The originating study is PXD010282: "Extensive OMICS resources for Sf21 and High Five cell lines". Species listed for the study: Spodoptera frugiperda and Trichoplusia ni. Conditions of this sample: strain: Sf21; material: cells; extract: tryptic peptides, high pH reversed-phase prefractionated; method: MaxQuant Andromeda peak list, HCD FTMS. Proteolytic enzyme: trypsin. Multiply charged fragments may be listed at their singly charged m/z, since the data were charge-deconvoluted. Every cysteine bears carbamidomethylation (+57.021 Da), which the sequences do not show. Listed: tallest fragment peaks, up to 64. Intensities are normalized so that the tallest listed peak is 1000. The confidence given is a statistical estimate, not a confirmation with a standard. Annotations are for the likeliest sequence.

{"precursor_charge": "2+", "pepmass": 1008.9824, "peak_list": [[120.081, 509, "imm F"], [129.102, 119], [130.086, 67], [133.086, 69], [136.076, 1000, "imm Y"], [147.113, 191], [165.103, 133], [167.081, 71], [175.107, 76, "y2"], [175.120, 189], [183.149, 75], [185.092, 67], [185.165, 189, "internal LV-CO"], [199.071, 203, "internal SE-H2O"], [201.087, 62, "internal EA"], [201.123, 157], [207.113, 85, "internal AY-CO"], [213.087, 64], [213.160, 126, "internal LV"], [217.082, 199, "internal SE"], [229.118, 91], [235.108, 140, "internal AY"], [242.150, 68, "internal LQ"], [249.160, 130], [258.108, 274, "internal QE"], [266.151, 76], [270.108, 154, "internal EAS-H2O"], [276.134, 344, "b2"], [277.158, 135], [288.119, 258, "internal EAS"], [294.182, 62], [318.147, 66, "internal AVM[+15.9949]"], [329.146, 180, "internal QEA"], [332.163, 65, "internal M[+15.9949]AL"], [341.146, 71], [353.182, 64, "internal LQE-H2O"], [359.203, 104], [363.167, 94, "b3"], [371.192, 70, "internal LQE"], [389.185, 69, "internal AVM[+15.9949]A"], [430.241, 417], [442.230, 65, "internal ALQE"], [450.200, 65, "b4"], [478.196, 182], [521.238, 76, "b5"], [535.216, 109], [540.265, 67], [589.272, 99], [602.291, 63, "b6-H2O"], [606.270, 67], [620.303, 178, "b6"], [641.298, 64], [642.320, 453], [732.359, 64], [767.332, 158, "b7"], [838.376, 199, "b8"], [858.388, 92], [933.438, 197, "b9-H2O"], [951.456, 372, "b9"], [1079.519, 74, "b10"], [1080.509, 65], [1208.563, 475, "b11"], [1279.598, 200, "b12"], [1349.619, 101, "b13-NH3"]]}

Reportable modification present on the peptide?
Yes, namely oxidation on M7.

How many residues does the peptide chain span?
The peptide is 19 residues long.

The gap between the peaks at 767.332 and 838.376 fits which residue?
The gap amounts to 71.044; the matching residue is alanine (A) at residue mass 71.037.

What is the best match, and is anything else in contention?
#1 FQSSAVM[+15.9949]ALQEASEAYLVG 99%

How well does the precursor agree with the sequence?
m/z (calc) = 1008.9828; error = -0.4 ppm.

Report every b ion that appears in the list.
b2, b3, b4, b5, b6, b7, b8, b9, b10, b11 and b12.

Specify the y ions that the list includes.
y2.

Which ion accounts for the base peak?
At m/z 136.076 the ion is imm Y, which denotes the immonium ion of tyrosine.